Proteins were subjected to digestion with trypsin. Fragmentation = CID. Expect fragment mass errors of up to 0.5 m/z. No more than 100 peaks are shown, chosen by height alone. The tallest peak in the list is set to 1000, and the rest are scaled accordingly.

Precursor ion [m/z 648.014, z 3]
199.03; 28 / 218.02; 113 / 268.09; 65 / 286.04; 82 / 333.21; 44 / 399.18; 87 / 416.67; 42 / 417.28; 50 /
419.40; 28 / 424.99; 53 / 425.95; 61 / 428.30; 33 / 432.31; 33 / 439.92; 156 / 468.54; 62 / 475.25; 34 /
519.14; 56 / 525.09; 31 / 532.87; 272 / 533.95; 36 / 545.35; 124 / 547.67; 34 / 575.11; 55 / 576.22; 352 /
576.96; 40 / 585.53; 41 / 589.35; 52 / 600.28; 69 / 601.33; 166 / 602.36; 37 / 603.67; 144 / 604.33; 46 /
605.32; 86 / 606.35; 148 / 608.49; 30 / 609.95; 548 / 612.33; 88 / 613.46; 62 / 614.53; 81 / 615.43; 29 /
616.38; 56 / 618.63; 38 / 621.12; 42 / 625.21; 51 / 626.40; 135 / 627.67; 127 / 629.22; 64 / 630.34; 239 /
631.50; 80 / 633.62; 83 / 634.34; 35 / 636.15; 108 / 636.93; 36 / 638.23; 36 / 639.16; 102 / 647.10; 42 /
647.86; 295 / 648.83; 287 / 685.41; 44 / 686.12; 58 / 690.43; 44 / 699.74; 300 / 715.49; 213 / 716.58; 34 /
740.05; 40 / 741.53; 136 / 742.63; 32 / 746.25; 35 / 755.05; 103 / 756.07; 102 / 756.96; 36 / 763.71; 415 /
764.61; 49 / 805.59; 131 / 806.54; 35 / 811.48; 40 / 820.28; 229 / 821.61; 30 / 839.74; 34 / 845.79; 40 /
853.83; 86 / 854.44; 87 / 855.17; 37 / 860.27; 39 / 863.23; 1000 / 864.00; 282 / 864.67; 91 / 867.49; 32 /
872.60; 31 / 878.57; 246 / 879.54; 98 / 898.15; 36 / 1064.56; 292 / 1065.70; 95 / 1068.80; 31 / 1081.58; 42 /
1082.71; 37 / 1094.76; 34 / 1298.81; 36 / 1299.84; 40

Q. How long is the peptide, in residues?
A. 18 residues.

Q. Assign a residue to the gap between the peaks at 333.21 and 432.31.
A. Peak-to-peak difference 99.10; matches valine (V), residue mass 99.07.

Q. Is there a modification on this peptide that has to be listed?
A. None to report.

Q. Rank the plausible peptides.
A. DTSLKVPHGEYGIIVDAK 0.99

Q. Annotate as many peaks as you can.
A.
y3: 333.21
b4-H2O: 399.18
b4: 417.28
y4: 432.31
b8++ or y8++: 439.92
y10++ or b10++: 532.87
y5 or b5: 545.35
y16+++: 576.22
y11++: 601.33
b11-H2O++: 605.32
y17+++: 609.95
b11++: 614.53
b6-H2O: 626.40
y13++ or b13++: 699.74
y7: 715.49
y7 M+1: 716.58
b7: 741.53
b7 M+1: 742.63
y14++: 763.71
b15++: 805.59
y15++: 820.28
b16++: 863.23
y8 or b8: 878.57
b10 or y10: 1064.56
y12: 1298.81